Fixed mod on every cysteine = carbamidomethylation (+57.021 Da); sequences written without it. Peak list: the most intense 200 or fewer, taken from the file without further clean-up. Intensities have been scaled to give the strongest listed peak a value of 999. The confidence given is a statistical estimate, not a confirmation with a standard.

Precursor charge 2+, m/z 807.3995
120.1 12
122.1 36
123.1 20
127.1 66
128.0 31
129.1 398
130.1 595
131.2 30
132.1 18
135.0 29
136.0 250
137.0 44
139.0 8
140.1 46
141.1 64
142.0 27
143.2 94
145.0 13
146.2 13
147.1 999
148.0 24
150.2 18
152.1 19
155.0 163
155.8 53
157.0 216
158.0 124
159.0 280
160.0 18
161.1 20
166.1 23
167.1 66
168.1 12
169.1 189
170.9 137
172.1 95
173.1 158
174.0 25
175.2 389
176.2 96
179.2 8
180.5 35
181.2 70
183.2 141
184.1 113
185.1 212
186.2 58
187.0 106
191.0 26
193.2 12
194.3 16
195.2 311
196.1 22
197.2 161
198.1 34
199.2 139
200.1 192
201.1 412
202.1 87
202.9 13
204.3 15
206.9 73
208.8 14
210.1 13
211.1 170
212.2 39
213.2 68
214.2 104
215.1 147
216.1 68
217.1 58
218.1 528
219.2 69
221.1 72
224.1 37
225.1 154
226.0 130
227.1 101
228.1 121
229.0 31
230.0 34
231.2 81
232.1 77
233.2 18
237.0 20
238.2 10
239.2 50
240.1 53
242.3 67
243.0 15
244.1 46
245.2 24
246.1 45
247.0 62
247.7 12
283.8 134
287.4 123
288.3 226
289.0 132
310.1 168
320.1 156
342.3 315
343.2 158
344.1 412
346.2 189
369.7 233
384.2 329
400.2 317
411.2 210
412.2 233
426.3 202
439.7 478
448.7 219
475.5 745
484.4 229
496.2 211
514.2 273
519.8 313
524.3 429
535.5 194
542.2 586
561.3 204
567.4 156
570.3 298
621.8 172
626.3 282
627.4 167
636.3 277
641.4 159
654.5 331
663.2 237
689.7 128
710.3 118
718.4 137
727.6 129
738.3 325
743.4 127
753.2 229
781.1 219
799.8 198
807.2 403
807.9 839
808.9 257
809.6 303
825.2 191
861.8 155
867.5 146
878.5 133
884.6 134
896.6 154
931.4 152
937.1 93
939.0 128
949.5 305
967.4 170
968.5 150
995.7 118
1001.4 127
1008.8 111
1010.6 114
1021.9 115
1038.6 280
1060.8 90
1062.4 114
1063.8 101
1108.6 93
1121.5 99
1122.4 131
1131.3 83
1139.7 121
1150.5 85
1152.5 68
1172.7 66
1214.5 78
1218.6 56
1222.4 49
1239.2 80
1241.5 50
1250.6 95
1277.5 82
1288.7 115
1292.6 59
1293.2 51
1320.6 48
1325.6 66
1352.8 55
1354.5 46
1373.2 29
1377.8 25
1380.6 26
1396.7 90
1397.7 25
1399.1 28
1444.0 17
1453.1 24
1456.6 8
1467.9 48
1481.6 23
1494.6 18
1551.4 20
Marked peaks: y1 +Q = 147.1 | y2 +A = 218.1 | y4 +GA = 346.2 | y5 +E = 475.5 | y8 +AAT = 718.4 | b2 +HG = 195.2 | b3 +F = 342.3 | b5 +SL = 542.2 | b7 +PV = 738.3 | b8 +A = 809.6 | b9 +S = 896.6 | b10 +A = 967.4 | b11 +A = 1038.6 | b11(2+) = 519.8 | b12 +T = 1139.7 | b14 +EG = 1325.6 | b15 +A = 1396.7 | b16 +A = 1467.9 | y1-18 = 129.1 | b4-18 = 411.2 | b5-18 = 524.3 | b9-18 = 878.5 | b13-18 = 1250.6 | a2 = 167.1 | b15+i = 1397.7
Suggested sequence: HGFSLPVASAATEGAAQ (very high, 99%)
PTMs: none
Error: -0.1 ppm
Intensity explained: 25%
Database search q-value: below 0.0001
Neutral mass: 1612.784 Da

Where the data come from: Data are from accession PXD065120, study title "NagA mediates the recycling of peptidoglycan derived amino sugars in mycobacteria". Origin (species): Mycolicibacterium smegmatis. Recorded for this sample: material: whole cells; medium: Middlebrook 7H9; time: mid-exponential phase (OD600 0.8); genotype: nagA deletion mutant. Digestion protease: trypsin. The spectra were recorded on Orbitrap Fusion. Fragment masses are of low resolution, good to about 0.5 m/z.